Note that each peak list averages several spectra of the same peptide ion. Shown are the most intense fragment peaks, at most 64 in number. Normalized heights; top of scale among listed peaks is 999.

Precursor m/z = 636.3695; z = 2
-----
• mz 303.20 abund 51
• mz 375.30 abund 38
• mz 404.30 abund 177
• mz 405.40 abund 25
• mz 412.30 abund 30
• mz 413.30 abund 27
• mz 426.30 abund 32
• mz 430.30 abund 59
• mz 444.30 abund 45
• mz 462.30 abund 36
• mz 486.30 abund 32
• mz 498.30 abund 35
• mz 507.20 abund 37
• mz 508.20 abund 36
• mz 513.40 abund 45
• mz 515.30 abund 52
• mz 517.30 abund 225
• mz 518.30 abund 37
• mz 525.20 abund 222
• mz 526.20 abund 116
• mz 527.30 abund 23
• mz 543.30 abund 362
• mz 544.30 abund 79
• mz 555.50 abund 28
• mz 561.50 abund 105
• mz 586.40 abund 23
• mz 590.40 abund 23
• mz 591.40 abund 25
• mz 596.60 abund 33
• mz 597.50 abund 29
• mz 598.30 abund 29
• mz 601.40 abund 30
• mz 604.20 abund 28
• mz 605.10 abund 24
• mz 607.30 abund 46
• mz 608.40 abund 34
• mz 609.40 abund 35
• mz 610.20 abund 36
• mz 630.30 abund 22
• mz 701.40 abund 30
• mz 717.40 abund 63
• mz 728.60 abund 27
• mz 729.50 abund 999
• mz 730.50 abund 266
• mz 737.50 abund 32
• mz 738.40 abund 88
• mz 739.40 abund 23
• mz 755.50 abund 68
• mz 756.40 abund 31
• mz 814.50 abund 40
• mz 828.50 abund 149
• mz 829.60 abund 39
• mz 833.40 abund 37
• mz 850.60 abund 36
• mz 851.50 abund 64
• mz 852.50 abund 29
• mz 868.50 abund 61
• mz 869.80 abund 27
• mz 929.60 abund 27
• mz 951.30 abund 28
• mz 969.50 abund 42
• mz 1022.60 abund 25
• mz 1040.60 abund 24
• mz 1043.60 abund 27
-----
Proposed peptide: LDNTVVIITAGR
How sure: near certain
Modifications: none
Explained intensity: 72%
Backbone bonds with an ion: 8 of 11
Species: Escherichia coli
Fragment annotation:
ion	m/z
y3	303.20
y4	404.30
y4 13C	405.40
b4-H2O	426.30
b4	444.30
a5	515.30
y5	517.30
y5 13C	518.30
b5-H2O	525.20
b5	543.30
b5 13C	544.30
y7	729.50
y7 13C	730.50
b7-H2O	737.50
b7-NH3	738.40
b7-NH3 13C	739.40
b7	755.50
b7 13C	756.40
y8	828.50
y8 13C	829.60
b8-H2O	850.60
b8-NH3	851.50
b8-NH3 13C	852.50
b8	868.50
y9	929.60
b9	969.50
b10-H2O	1022.60
b10	1040.60
y10	1043.60

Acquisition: Organism: Escherichia coli. Method used for fragmentation: CID. The fragment scans are low resolution (about ±0.5 m/z).